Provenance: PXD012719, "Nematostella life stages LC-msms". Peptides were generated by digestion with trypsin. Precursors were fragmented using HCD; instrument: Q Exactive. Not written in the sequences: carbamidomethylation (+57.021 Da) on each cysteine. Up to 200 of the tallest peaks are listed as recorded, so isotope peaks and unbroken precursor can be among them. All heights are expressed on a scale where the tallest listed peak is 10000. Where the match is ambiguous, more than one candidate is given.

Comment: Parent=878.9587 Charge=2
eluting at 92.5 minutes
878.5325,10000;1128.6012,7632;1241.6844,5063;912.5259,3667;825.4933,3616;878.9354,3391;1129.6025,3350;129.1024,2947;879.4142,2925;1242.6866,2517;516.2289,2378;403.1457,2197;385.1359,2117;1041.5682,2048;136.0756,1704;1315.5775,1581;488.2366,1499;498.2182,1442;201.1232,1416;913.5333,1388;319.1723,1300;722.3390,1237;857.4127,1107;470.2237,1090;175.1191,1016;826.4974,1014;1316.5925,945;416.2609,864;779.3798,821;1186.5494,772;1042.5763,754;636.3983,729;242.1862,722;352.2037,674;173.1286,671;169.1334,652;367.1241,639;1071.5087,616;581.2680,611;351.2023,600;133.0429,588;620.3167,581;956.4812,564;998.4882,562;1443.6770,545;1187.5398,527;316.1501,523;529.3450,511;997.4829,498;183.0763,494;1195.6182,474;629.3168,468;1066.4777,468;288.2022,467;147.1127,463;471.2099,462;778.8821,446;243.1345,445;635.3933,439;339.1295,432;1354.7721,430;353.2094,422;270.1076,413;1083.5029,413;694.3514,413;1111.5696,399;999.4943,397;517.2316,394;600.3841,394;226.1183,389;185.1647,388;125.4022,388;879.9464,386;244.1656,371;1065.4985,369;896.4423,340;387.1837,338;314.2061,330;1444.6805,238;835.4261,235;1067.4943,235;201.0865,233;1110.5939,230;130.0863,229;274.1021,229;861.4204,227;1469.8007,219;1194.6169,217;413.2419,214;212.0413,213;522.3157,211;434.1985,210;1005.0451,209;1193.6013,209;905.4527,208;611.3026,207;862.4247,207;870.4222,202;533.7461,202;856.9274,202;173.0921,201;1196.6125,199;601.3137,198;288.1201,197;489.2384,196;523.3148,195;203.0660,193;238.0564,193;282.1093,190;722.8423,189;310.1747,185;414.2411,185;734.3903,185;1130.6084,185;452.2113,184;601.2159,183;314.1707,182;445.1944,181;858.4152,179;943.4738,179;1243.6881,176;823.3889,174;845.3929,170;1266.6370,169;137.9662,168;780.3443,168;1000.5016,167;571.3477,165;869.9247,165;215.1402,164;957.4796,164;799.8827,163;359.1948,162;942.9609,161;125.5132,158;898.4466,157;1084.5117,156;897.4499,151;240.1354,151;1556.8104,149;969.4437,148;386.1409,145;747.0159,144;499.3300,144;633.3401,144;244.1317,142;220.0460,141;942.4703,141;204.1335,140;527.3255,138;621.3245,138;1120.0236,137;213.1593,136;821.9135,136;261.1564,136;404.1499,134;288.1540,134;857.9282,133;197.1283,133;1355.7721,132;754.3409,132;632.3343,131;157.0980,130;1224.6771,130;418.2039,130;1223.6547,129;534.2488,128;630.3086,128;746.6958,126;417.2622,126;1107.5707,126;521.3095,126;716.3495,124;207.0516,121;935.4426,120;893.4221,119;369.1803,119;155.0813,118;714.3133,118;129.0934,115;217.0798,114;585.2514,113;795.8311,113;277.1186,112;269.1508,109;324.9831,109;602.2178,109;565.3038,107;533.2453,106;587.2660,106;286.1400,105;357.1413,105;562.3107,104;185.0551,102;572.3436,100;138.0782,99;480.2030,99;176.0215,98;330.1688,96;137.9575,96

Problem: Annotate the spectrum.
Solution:
175.12	y1
288.20	y2
416.26	y3
529.35	y4
600.38	y5
825.49	y7
912.53	y8
1041.57	y9
1128.60	y10
1241.68	y11
1354.77	y12
1469.80	y13
1556.81	y14
201.09	b2
288.12	b3
403.15	b4
516.23	b5
629.32	b6
716.35	b7
845.39	b8
1110.59	y10-18
1111.57	y10-17
183.08	b2-18
270.11	b3-18
385.14	b4-18
498.22	b5-18
611.30	b6-18
173.09	a2
488.24	a5
173.13	IS-28 internal
185.06	SD-18 internal
201.12	IS internal
203.07	SD internal
217.08	SE internal
226.12	PQ internal
274.10	ASD internal
314.21	IIS internal
316.15	SDI internal
330.17	ISE internal
386.14	b4-18 M+1
404.15	b4 M+1
417.26	y3 M+1
489.24	a5 M+1
517.23	b5 M+1
826.50	y7 M+1
913.53	y8 M+1
1042.58	y9 M+1
1129.60	y10 M+1
1130.61	y10 M+2
1242.69	y11 M+1
1243.69	y11 M+2
1355.77	y12 M+1

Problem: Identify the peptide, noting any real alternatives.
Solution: EASDIISESPQALQLR (firm, 99%)

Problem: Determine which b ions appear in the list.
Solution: b2, b3, b4, b5, b6, b7 and b8.

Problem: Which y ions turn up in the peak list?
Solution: y1, y2, y3, y4, y5, y7, y8, y9, y10, y11, y12, y13 and y14.